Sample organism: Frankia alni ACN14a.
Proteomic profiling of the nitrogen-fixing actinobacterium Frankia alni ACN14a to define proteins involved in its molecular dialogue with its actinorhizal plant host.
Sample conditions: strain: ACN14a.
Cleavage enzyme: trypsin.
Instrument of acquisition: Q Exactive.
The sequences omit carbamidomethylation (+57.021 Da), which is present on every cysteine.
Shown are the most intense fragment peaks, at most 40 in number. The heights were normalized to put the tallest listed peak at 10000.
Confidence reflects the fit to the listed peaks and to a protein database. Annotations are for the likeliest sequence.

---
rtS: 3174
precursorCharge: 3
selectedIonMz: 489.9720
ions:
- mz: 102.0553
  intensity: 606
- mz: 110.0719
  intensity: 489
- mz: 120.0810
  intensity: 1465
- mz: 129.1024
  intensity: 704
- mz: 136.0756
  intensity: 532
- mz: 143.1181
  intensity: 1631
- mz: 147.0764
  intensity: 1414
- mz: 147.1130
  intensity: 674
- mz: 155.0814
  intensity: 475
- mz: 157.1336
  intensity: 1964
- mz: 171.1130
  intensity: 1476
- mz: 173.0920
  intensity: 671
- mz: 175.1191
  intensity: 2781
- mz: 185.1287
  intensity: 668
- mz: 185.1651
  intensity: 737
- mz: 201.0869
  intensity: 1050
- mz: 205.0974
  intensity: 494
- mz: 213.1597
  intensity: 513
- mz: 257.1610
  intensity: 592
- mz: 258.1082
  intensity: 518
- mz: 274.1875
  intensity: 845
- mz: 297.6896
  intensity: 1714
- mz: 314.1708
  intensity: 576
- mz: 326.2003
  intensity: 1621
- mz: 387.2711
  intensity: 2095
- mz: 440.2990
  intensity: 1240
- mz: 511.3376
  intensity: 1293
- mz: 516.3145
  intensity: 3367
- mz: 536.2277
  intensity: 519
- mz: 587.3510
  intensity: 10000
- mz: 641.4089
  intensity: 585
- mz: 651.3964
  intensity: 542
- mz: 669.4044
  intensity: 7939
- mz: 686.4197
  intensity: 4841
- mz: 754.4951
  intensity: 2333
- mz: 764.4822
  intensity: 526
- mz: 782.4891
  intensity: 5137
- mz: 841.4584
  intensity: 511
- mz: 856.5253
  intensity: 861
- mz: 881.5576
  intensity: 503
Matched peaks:
587.3510 → y5
669.4044 → b7
782.4891 → b8
686.4197 → y6
516.3145 → y4
175.1191 → y1
754.4951 → a8
387.2711 → y3
157.1336 → internal-AL-28
297.6896 → b6-18(2+)
143.1181 → internal-VA-28
326.2003 → b7-18(2+)
171.1130 → internal-VA
120.0810 → b2-17(2+)
511.3376 → b5
440.2990 → b4
201.0869 → internal-AE
856.5253 → y8
274.1875 → y2
185.1651 → internal-LV-28
173.0920 → internal-AT
185.1287 → internal-AL
102.0553 → imm E
257.1610 → y2-17
641.4089 → a7
314.1708 → internal-AEL
651.3964 → b7-18
764.4822 → b8-18
213.1597 → internal-LV
881.5576 → b9
155.0814 → internal-AT-18
Rank 1: RVALATGLVAELVR, 0.99
Modifications: none
Formula: C65H118N20O18
Explained intensity: 91%
Backbone bonds with an ion: 10 of 13
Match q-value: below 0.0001
Source protein: Uncharacterized protein (FRAAL5888, Q0RDF6)
Protein's organism: Frankia alni
Residues whose order the peaks leave open: R1-L4